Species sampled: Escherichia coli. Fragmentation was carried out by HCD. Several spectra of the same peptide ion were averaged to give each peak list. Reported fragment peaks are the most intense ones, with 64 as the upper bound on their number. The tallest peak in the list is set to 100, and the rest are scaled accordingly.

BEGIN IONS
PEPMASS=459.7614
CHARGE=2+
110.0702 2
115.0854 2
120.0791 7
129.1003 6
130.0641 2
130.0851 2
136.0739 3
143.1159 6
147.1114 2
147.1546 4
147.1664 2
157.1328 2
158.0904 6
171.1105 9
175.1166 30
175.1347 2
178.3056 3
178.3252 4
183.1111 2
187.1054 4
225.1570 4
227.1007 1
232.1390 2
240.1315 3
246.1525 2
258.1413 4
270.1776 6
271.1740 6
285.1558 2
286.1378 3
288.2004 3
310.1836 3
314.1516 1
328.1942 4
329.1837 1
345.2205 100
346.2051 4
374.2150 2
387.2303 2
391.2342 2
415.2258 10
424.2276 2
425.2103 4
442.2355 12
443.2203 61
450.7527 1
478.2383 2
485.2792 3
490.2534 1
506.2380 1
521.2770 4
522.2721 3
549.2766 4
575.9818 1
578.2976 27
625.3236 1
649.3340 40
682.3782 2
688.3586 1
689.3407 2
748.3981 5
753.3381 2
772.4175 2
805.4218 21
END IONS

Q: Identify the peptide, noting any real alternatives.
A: LGVAGFQAR [high]

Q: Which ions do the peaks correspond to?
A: Imm-F 120.08, a2 143.12, y1-NH3 158.09, b2 171.11, y1 175.12, y2 246.15, b3 270.18, int. GVAG 285.16, precursor-H2O++ 450.75, y4 521.28, y5 578.30, y6 649.33, y7 748.40, y8 805.42

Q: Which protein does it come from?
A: tRNA-modifying protein YgfZ (ygfZ, P0ADE8), residues 118 to 126.

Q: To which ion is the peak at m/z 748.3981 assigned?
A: What appears at m/z 748.3981 is y7, namely the last 7 residues (VAGFQAR), charge 1+.

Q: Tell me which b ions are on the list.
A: b2 and b3.

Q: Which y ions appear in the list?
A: y1, y2, y4, y5, y6, y7 and y8.